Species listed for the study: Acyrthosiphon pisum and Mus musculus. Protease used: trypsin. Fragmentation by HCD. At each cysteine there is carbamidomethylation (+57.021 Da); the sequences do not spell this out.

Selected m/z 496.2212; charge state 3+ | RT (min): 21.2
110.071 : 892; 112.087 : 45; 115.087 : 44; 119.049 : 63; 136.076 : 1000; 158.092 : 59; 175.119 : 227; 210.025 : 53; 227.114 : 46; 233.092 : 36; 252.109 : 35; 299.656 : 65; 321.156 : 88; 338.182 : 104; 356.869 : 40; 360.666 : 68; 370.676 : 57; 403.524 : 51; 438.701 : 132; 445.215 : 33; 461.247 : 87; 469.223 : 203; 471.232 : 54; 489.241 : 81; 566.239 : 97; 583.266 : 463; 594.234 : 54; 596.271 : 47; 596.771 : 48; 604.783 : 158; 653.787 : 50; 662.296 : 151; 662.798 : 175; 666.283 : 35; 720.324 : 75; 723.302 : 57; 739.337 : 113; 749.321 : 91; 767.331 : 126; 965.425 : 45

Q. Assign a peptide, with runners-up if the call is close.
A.
1. YDSRSGTHNMYR, probability 0.99

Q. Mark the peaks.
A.
ion	m/z
y1	175.12
y2	338.18
y3	469.22
y4	583.27
y5	720.32
y5^2	360.67
y8	965.43
y10^2	604.78
y10^3	403.52
y11^2	662.30
b6	666.28
b7	767.33
y1-NH3	158.09
y2-NH3	321.16
y4-NH3	566.24
y10-NH3^2	596.27
y11-NH3^2	653.79
b7-H2O	749.32
a7	739.34
internal-HN	252.11
imm. H	110.07
imm. R-NH3	112.09
imm. Y	136.08
y10-NH3^2 13C	596.77
y11^2 13C	662.80